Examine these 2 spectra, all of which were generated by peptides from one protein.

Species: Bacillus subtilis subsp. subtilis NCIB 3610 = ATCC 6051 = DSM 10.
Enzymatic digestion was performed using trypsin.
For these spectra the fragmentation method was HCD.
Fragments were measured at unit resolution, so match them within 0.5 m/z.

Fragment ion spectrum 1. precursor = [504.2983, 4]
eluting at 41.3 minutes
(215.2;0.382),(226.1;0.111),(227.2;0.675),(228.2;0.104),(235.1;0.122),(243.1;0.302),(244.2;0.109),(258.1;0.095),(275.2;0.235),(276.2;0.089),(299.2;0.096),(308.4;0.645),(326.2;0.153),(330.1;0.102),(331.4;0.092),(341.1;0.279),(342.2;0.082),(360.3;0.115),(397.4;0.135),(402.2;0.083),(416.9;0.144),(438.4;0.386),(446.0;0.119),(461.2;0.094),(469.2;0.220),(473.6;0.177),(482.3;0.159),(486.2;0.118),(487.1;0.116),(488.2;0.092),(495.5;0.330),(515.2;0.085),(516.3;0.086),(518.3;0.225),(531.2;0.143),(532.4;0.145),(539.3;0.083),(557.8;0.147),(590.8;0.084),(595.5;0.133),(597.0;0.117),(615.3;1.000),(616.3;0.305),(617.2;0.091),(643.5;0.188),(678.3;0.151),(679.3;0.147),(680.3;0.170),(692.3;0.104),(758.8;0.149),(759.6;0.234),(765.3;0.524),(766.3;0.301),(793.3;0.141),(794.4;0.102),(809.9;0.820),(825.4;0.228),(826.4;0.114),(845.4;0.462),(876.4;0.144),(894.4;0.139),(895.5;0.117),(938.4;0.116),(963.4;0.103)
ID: LIVATGSSPHILPIPGADKK
Assignment confidence: very strong
Explained peaks: b2 227.2; y2 275.2; y6++ 308.4; b3 326.2; y4 461.2; b10++ 482.3; y5 518.3; y6 615.3; y6 M+1 616.3; y12++ 643.5; y16++ 809.9; y8 825.4; y17++ 845.4; y18++ 894.4; y9 938.4; b10 963.4

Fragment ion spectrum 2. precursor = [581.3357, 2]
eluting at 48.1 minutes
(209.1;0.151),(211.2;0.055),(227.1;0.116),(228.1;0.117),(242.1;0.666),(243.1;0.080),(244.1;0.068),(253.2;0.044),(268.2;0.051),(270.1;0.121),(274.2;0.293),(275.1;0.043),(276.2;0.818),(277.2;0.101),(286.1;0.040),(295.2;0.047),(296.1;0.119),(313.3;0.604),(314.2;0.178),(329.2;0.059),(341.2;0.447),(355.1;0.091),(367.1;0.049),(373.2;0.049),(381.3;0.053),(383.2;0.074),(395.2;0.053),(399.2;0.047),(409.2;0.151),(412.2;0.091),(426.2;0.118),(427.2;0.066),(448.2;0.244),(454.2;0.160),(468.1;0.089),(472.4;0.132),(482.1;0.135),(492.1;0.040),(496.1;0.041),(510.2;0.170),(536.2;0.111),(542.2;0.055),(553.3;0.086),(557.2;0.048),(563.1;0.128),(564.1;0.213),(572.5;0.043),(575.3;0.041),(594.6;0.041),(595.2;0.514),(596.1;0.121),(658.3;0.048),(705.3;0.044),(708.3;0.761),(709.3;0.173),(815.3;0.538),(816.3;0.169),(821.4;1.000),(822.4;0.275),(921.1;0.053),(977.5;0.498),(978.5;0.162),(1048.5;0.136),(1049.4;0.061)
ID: LAGVILFGDTR
Assignment confidence: very strong
Explained peaks: b3 242.1; y2 276.2; a4 313.3; b4 341.2; y6++ 355.1; y3-H2O 373.2; a5 426.2; y4 448.2; b5 454.2; precursor-H2O++ 572.5; y5 595.2; y5 M+1 596.1; y6 708.3; y6 M+1 709.3; y7 821.4; y7 M+1 822.4; y9 977.5; y9 M+1 978.5; y10 1048.5; y10 M+1 1049.4

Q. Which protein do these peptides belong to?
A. Assimilatory nitrate reductase electron transfer subunit (nasB, P42433).

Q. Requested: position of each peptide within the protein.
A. LIVATGSSPHILPIPGADKK (105-124), LAGVILFGDTR (362-372).

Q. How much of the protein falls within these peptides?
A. covered=31; length=771 residues; coverage=4%